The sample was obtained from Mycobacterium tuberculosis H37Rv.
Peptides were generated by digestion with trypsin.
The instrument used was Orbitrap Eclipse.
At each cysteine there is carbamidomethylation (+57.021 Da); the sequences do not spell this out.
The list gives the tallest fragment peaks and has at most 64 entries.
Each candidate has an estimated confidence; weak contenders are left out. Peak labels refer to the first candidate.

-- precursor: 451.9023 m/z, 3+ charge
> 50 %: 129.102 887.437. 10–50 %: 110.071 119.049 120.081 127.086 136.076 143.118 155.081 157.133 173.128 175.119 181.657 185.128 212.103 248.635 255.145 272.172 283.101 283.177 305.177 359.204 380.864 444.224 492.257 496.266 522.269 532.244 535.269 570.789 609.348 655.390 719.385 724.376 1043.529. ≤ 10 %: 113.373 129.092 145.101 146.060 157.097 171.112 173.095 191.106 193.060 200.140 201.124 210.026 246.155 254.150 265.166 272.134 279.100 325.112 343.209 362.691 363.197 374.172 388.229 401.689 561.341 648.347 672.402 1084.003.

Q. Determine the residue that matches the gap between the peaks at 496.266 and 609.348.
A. Delta = 113.082; match: leucine or isoleucine (L/I) (residue mass 113.084).

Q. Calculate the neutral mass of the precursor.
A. First m/z − 1.00728, then × 3: 1352.685 Da.

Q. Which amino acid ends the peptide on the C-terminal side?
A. Residue: arginine (R).

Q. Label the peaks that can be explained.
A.
175.119	y1 +R
272.172	y2 +P
359.204	y3 +S
496.266	y4 +H
248.635	y4²⁺
609.348	y5 +I
305.177	y5²⁺
724.376	y6 +D
362.691	y6²⁺
887.437	y7 +Y
444.224	y7²⁺
1043.529	y9 +GV
522.269	y9²⁺
570.789	y10²⁺ +P
380.864	y10³⁺
157.097	b2 +GV
255.145	y2-NH3
129.102	a2
127.086	internal GP-CO
155.081	internal GP
212.103	internal GPG
254.150	internal VGP
279.100	internal YD
532.244	internal PGVYD
110.071	imm. H
136.076	imm. Y

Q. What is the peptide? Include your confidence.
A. GVGPGVYDIHSPR (almost certain)